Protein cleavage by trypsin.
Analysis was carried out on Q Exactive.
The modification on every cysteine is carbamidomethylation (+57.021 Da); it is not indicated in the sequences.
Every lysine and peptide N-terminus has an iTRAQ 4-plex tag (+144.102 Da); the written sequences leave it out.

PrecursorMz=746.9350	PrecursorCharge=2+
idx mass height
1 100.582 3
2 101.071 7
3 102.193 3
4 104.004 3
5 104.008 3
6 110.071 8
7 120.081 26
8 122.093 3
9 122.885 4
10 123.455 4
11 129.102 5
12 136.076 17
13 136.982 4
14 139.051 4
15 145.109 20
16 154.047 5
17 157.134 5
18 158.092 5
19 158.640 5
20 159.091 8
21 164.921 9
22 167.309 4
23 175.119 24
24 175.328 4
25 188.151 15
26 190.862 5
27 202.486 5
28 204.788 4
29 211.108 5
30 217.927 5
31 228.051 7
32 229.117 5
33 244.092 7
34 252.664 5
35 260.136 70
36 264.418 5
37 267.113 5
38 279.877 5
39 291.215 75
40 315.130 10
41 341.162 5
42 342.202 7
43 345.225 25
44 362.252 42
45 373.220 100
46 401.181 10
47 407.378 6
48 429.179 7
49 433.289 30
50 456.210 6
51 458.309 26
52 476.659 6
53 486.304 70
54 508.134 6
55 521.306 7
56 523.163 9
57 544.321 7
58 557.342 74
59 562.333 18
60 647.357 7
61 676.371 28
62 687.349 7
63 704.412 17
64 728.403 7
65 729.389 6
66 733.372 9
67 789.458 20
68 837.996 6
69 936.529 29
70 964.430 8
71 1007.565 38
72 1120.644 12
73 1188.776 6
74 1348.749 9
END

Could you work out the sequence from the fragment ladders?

The neutral mass calculated from the precursor m/z 746.9350 and charge 2+ is 1491.855 Da.

Start at 19.018 (water plus a proton) and follow the y series from the C-terminus:
y1 291.215: +272.197 = K(+144.10)
y2 362.252: +71.037 = A
y3 433.289: +71.037 = A
y4 562.333: +129.044 = E
y5 676.371: +114.038 = N
y6 789.458: +113.087 = L/I
y7 936.529: +147.071 = F
y8 1007.565: +71.036 = A
y9 1120.644: +113.079 = L/I
Remaining mass between the last y ion and MH+: 372.22 = possibly D + L/I, or E + V, after taking off the terminal +144.10 (order not shown)

Series: b; read from: N-terminus; start: a proton (1.007):
b1 260.136: +259.129 = D with the terminal +144.10
b2 373.220: +113.084 = L/I
b3 486.304: +113.084 = L/I
b4 557.342: +71.038 = A
b5 704.412: +147.070 = F

The matched peptide reads DLIAFLNEAAK and has a calculated mass of 1491.854 Da. Telling L from I takes more than these masses.

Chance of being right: 99%
Peak annotations:
m/z 291.215: y1
m/z 362.252: y2
m/z 433.289: y3
m/z 562.333: y4
m/z 676.371: y5
m/z 789.458: y6
m/z 936.529: y7
m/z 1007.565: y8
m/z 1120.644: y9
m/z 260.136: b1
m/z 373.220: b2
m/z 486.304: b3
m/z 557.342: b4
m/z 704.412: b5
m/z 544.321: y4-H2O
m/z 345.225: a2
m/z 458.309: a3
m/z 244.092: internal-NE
m/z 315.130: internal-NEA
m/z 120.081: F immonium
m/z 145.109: cleaved tag